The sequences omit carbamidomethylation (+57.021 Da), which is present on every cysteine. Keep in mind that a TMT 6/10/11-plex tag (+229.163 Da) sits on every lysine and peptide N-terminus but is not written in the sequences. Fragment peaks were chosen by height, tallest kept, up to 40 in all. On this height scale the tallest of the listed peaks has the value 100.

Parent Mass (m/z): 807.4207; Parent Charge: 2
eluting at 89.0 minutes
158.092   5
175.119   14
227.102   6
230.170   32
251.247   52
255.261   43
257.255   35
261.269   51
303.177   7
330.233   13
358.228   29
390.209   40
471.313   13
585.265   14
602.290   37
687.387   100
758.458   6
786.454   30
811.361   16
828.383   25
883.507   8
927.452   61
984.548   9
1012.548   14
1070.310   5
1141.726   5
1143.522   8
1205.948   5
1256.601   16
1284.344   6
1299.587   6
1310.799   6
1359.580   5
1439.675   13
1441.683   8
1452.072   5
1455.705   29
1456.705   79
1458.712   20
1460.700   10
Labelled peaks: 175.119 (y1) | 303.177 (y2) | 390.209 (y3) | 602.290 (y5) | 828.383 (y7) | 927.452 (y8) | 1143.522 (y10) | 1256.601 (y11) | 358.228 (b1) | 471.313 (b2) | 687.387 (b4) | 786.454 (b5) | 883.507 (b6) | 1012.548 (b7) | 158.092 (y1-NH3) | 585.265 (y5-NH3) | 811.361 (y7-NH3) | 330.233 (a1) | 758.458 (a5) | 984.548 (a7) | 227.102 (PE internal) | 230.170 (tag ion)
Rank 1: QLTDVPEPDSQR (prob. 0.99)
PTMs: only the fixed ones | Molecular formula: C65[13C]4H113N18[15N]O25 | Theoretical neutral mass: 1612.8260 Da | Bond coverage: 9 of 11 | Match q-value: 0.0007 | Measured neutral mass: 1612.827 Da | Order not shown by the fragments: T3-D4, P8-D9

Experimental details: The sample material stems from Mytilus galloprovincialis. Sample details: run type: fraction series; material: gills; mixed conditions: control, solvent control (acetone) and TDCPP 10 µg/L at 7 and 28 days; extract: high pH reversed-phase peptide fraction; fraction: fraction 1. Peptides were produced with trypsin as the protease. Tandem mass spectra were obtained on LTQ Orbitrap Elite.